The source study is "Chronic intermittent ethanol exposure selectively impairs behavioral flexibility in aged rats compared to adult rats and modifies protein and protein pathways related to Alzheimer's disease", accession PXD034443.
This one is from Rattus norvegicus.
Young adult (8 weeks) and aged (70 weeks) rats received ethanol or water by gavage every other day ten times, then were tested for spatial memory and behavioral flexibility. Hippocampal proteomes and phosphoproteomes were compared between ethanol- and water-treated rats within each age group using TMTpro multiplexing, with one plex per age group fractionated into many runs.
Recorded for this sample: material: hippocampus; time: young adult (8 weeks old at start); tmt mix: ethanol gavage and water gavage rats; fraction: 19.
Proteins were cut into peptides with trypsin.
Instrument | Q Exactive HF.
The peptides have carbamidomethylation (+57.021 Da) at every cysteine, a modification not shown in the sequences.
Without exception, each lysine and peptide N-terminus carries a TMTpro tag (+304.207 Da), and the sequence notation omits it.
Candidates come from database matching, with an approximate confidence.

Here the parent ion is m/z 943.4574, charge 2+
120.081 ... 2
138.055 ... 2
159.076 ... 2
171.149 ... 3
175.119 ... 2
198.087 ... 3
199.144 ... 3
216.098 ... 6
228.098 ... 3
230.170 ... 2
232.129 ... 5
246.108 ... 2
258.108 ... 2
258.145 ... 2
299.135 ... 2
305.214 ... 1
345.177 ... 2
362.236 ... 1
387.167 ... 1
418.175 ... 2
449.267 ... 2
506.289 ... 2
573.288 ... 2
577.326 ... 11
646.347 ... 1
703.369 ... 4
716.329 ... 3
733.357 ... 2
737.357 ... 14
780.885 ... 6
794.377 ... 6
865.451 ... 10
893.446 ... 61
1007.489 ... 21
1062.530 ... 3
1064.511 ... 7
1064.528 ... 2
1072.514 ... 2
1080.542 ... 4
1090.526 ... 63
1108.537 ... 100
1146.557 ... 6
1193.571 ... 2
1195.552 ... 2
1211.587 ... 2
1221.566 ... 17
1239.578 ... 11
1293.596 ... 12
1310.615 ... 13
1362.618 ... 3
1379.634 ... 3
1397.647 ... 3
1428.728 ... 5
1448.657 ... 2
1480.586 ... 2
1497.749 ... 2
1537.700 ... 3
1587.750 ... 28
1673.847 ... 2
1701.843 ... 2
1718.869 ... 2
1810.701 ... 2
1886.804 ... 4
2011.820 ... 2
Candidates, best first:
#1 GSGACGVNTMASSAVVN (0.99)
Modified residues: only the fixed ones | Chemical formula: C69[13C]7H129N21[15N]2O28S2 | Monoisotopic mass: 1884.8994 Da | Matched intensity: 78% | Protein match: Cathepsin F (Ctsf, Q499S6)
Identified fragments:
m/z 1108.537: b9
m/z 1090.526: b9-H2O
m/z 893.446: b7
m/z 1007.489: b8
m/z 1221.566: b10-H2O
m/z 737.357: b5
m/z 1310.615: b11
m/z 1293.596: b11-NH3
m/z 1239.578: b10
m/z 577.326: b4
m/z 865.451: a7
m/z 216.098: internal-NT
m/z 794.377: b6
m/z 232.129: y2
m/z 1080.542: a9
m/z 198.087: internal-NT-H2O
m/z 228.098: internal-ASS-H2O
m/z 1379.634: b12-H2O
m/z 171.149: internal-VV-CO
m/z 1397.647: b12
m/z 1537.700: b14-H2O
m/z 1362.618: y14-H2O
m/z 199.144: internal-VV
m/z 1211.587: a10
m/z 258.145: internal-SAV
m/z 418.175: internal-NTMA
m/z 345.177: internal-SSAV
m/z 506.289: b3
m/z 246.108: internal-ASS
m/z 159.076: internal-AS
m/z 449.267: b2
m/z 305.214: cleaved tag
m/z 362.236: b1